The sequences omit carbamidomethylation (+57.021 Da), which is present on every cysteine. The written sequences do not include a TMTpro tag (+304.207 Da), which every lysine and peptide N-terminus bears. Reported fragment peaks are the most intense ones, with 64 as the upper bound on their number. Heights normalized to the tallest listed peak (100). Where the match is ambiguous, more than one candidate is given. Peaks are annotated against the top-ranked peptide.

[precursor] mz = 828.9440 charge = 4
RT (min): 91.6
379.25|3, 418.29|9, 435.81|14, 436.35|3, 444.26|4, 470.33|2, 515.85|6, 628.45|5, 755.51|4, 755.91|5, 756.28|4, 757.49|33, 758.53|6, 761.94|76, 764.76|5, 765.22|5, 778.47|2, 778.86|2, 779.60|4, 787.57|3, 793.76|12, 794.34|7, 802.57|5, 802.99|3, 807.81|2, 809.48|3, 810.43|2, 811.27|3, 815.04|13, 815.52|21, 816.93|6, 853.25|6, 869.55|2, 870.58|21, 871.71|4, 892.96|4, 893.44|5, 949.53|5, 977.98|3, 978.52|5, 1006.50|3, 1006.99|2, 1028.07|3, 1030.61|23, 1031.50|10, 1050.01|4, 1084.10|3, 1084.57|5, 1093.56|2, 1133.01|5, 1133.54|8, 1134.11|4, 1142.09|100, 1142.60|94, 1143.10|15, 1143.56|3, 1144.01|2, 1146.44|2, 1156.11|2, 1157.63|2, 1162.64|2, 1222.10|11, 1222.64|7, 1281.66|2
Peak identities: b1 = 418.29, b5++ = 435.81, b3 = 628.45, b4 = 757.49, b4 isotope = 758.53, y22+++ = 761.94, y15++ = 778.47, y23+++ = 815.52, b5 = 870.58, b5 isotope = 871.71, y17++ = 892.96, y18++ = 949.53, y19++ = 1006.50, b6 = 1030.61, b6 isotope = 1031.50, y20++ = 1050.01, y21++ = 1093.56, y22++ = 1142.09, y23++ = 1222.10
Peptide call: IPLELCPSSNLQTGAATSYAEHPIGLLR, strong, 90%
Modifications: only the fixed ones
Theoretical neutral mass: 3311.7509 Da
Intensity explained: 55%
Bond coverage: 11 of 27
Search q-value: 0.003
Taxon: Streptomyces formicae
Neutral mass: 3311.747 Da
Order taken from the database: P2-L3, Q12-T13, G14-R28

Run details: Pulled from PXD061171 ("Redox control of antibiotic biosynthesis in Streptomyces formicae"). The sample comes from Streptomyces formicae. Recorded for this sample: material: whole-cell biomass; medium: SFM agar; time: 5 days growth. The proteins had been digested by trypsin. Spectra were acquired by CID fragmentation; the instrument was Orbitrap Eclipse. Low-resolution MS/MS; allow 0.5 m/z on fragment masses.